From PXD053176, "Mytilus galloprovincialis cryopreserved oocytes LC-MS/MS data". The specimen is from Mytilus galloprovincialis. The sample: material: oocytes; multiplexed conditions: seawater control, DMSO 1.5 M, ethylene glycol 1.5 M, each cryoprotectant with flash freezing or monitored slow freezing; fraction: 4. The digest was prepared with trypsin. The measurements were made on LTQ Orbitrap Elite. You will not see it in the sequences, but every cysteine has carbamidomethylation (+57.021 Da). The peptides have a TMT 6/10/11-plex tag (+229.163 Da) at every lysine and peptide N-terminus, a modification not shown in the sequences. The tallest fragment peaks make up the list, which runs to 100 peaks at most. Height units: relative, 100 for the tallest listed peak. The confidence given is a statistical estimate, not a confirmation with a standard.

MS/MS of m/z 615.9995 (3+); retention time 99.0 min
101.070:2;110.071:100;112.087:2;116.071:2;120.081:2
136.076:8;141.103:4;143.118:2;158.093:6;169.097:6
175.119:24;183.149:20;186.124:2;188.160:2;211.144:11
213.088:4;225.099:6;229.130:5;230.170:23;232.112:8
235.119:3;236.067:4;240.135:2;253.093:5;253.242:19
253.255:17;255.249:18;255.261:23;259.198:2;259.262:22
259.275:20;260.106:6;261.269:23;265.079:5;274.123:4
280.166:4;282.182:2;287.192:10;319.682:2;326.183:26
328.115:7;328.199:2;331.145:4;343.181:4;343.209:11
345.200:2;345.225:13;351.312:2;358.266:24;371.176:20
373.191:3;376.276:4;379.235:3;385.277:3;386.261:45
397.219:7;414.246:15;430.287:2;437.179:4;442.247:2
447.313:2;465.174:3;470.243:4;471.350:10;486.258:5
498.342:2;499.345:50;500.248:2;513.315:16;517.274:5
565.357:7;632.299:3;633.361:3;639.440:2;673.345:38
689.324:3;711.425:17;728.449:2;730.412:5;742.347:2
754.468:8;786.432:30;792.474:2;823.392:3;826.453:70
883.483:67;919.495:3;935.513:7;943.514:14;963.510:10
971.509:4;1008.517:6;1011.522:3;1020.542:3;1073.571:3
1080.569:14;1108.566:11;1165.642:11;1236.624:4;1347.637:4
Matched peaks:
| m/z | ion |
|---|---|
| 175.12 | y1 +R |
| 343.21 | y3 +PA |
| 414.25 | y4 +A |
| 513.32 | y5 +V |
| 673.35 | y6 +C |
| 786.43 | y7 +L |
| 883.48 | y8 +P |
| 442.25 | y8++ |
| 1020.54 | y9 +H |
| 1347.64 | y12 +PDD |
| 287.19 | b1 +G |
| 386.26 | b2 +V |
| 499.35 | b3 +L |
| 711.43 | b5 +PD |
| 826.45 | b6 +D |
| 963.51 | b7 +H |
| 158.09 | y1-NH3 |
| 229.13 | y2-NH3 |
| 326.18 | y3-NH3 |
| 397.22 | y4-NH3 |
| 259.20 | a1 |
| 358.27 | a2 |
| 471.35 | a3 |
| 935.51 | a7 |
| 141.10 | int(AP-CO) |
| 169.10 | int(AP) |
| 183.15 | int(LP-CO) |
| 211.14 | int(LP) |
| 213.09 | int(PD) |
| 225.10 | int(DH-CO) |
| 232.11 | int(CV-CO) |
| 235.12 | int(HP) |
| 240.14 | int(APA) |
| 253.09 | int(DH) |
| 260.11 | int(CV) |
| 274.12 | int(LC) |
| 328.12 | int(PDD) |
| 331.15 | int(CVA) |
| 371.18 | int(PLC) |
| 373.19 | int(LCV) |
| 465.17 | int(PDDH) |
| 470.24 | int(PLCV) |
| 110.07 | H immonium |
| 112.09 | R-NH3 immonium |
| 230.17 | cleaved tag |
Assignment: GVLPDDHPLCVAPAR
Conf.: 0.99
Precursor error: -0.2 ppm | Share of listed intensity explained: 68% | Measured neutral mass: 1844.977 Da | Order not fixed by the main ion series: P4-D5, P13-A14